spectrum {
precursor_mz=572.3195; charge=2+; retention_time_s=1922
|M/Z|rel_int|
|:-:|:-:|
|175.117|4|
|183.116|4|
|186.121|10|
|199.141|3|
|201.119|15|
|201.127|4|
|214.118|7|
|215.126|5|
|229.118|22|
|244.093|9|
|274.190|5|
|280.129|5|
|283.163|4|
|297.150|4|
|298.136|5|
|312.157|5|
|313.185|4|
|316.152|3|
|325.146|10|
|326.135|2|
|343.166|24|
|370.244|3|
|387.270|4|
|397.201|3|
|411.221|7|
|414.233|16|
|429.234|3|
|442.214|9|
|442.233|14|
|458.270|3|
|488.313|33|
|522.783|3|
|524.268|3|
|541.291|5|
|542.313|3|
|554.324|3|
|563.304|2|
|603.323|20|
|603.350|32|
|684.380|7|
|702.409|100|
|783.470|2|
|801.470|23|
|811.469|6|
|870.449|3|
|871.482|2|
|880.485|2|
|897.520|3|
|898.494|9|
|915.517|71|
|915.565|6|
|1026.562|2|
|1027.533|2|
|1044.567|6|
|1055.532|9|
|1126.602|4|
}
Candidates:
1. VENVVDTIVR (prob. 99%)
Mods: none; Chemical formula: C49H86N14O17; Error: -4.4 ppm; Share of listed intensity explained: 77%; Bonds covered: 9 of 9; Precursor neutral mass: 1142.624 Da
Assigned peaks: y1 +R (175.117), y2 +V (274.190), y3 +I (387.270), y4 +T (488.313), y5 +D (603.350), y6 +V (702.409), y7 +V (801.470), y8 +N (915.517), y8(2+) (458.270), y9 +E (1044.567), y9(2+) (522.783), b2 +VE (229.118), b3 +N (343.166), b4 +V (442.233), b5 +V (541.291), b8 +DTI (870.449), y3-NH3 (370.244), y7-H2O (783.470), y8-H2O (897.520), y8-NH3 (898.494), y9-H2O (1026.562), y9-NH3 (1027.533), b3-H2O (325.146), b3-NH3 (326.135), b5-NH3 (524.268), a2 (201.127), a4 (414.233), precursor-H2O(2+) (563.304), internal NV-CO (186.121), internal VV (199.141), internal NV (214.118), internal EN (244.093), internal NVV (313.185), internal VDTI (429.234)

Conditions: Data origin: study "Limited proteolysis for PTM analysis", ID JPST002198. Enzymatic digestion was performed using trypsin. Instrument = TripleTOF 5600.